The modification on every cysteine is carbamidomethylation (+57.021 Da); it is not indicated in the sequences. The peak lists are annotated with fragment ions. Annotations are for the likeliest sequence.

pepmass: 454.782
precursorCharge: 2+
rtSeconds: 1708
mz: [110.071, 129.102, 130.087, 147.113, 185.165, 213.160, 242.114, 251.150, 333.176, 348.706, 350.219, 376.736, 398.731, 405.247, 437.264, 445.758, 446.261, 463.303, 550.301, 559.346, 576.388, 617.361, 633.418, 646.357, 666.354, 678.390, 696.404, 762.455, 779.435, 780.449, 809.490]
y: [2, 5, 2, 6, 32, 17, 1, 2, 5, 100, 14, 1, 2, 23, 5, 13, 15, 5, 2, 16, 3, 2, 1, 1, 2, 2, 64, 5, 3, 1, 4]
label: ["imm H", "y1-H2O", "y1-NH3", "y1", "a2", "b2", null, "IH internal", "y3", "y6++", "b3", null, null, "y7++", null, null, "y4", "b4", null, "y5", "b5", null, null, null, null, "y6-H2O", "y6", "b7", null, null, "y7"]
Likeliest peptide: VIHLLGEK
P(correct): 0.99
Not ruled out: none
Formula: C42H73N11O11 | Monoisotopic mass: 907.5491 Da | Bond coverage: 6 of 7 | Neutral mass: 907.549 Da

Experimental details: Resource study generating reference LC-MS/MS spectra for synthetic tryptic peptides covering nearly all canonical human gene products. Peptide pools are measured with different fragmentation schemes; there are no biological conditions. Conditions of this sample: run type: standard. These are HCD spectra. The peptides are synthetic standards.